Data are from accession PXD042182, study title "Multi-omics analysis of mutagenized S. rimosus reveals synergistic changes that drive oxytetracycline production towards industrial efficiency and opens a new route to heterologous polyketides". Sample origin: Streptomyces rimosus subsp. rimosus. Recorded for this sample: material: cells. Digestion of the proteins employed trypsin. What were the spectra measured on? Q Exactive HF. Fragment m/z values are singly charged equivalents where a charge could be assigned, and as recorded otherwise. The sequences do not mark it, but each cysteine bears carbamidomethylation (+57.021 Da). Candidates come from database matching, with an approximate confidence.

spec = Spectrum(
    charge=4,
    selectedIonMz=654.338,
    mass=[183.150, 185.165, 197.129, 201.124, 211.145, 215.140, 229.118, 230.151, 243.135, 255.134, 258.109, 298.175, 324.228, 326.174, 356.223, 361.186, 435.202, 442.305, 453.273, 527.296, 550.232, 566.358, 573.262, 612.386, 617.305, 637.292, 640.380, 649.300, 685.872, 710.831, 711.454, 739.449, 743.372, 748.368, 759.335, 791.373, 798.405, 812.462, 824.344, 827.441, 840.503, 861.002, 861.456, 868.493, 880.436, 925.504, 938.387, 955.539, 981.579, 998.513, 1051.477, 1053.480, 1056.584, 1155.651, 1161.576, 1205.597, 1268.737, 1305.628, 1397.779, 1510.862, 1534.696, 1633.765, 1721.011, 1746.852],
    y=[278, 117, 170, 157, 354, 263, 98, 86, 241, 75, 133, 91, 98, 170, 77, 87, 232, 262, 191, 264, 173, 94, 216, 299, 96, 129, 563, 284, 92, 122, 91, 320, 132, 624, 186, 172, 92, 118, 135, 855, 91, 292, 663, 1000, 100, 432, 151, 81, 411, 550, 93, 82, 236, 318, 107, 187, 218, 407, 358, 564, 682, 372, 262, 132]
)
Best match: LREQLVELVNDGSYHLVVDMER (confident, 99%)
PTMs: none
Formula: C113H184N32O37S
Calculated monoisotopic mass: 2613.3221 Da
Matched intensity: 52%
Backbone bonds with an ion: 15 of 21
Species: Streptomyces rimosus
Neutral mass: 2613.323 Da
Order not fixed by the main ion series: L1-Q4, G12-S13, M20-R22
Interpreted peaks: 868.493 b7, 1534.696 y13, 861.456 y7, 748.368 y6, 640.380 b5, 998.513 y8, 981.579 b8, 1305.628 y11, 1633.765 y14, 739.449 b6, 612.386 a5, 649.300 y5, 527.296 b4, 215.140 EL-CO internal, 243.135 EL internal, 435.202 y3, 759.335 y13-NH3++, 550.232 y4, 201.124 VE-CO internal, 258.109 EQ internal, 1746.852 y15, 710.831 y12++, 1161.576 y9, 229.118 VE internal, 711.454 a6